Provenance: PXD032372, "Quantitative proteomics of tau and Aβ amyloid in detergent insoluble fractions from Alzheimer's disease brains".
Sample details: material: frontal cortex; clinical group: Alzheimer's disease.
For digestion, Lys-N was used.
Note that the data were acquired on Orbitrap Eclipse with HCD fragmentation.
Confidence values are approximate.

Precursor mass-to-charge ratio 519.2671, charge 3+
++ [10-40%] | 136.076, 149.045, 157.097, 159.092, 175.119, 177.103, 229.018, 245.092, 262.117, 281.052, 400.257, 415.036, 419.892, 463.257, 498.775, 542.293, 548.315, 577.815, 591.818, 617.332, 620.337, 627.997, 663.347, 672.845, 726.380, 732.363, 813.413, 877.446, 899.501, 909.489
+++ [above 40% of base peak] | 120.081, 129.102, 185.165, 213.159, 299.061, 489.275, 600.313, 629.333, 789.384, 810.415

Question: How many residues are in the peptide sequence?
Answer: 14 residues long.

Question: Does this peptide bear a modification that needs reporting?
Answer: No, none.

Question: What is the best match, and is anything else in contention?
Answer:
1. KSAIYGFGDQSNLR	0.99

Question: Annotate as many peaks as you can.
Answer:
120.081	Imm-F
136.076	Imm-Y
175.119	y1+
262.117	int(GFG)
400.257	b4+
489.275	y4+
600.313	y5-NH3+
617.332	y5+
620.337	b6+
732.363	y6+
789.384	y7+

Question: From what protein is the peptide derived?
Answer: Saccharopine dehydrogenase-like oxidoreductase (SCCPDH, Q8NBX0), residues 198 to 211.

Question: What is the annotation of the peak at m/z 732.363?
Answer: Identity of m/z 732.363: y6+ - the last 6 residues (DQSNLR), charge 1+.

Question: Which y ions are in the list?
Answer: y1, y4, y5, y6 and y7.

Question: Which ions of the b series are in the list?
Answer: b4 and b6.